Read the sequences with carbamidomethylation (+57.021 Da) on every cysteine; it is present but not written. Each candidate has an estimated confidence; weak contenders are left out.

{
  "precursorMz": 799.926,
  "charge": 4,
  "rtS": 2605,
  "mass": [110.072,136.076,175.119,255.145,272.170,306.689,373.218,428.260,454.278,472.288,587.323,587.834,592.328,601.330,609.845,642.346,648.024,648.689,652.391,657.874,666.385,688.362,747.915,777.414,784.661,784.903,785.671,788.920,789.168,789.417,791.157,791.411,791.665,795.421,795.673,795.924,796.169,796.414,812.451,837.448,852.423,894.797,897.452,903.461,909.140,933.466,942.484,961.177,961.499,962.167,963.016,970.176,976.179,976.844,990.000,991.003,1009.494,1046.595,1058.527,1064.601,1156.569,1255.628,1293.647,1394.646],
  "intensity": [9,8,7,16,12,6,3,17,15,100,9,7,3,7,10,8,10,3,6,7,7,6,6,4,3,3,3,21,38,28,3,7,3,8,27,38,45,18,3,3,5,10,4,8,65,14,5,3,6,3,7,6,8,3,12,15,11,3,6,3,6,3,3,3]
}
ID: LWRRPITGTHLYQYRVFGTYTDVTPR
Confidence: 98%
Modified residues: none
Elemental formula: C148H222N42O38
Theoretical neutral mass: 3195.6730 Da
Matched intensity: 67%
Organism: Homo sapiens
Stretches of unproven order: L1-R4, P5-T9, Q13-R15, G18-Y20
Peak labels: H immonium at 110.072 | Y immonium at 136.076 | y1 at 175.119 | y2-NH3 at 255.145 | y2 at 272.170 | b4++ at 306.689 | y3 at 373.218 | y4-H2O at 454.278 | y4 at 472.288 | y5 at 587.323 | b10-NH3++ at 601.330 | b10++ at 609.845 | b15+++ at 648.024 | b11-NH3++ at 657.874 | b11++ at 666.385 | y6 at 688.362 | b12++ at 747.915 | precursor-H2O++++ at 795.421 | precursor-NH3++++ at 795.673 | precursor-NH3++++ 13C at 795.924 | precursor-NH3++++ 13C2 at 796.169 | precursor-NH3++++ 13C3 at 796.414 | b22+++ at 909.140 | y15++ at 933.466 | b15-NH3++ at 963.016 | y16++ at 990.000 | y9 at 1009.494 | y17++ at 1058.527 | b9-NH3 at 1064.601 | y10 at 1156.569 | y11 at 1255.628

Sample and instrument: Origin (species): Homo sapiens. Digested with trypsin. The peptide ions were fragmented by HCD.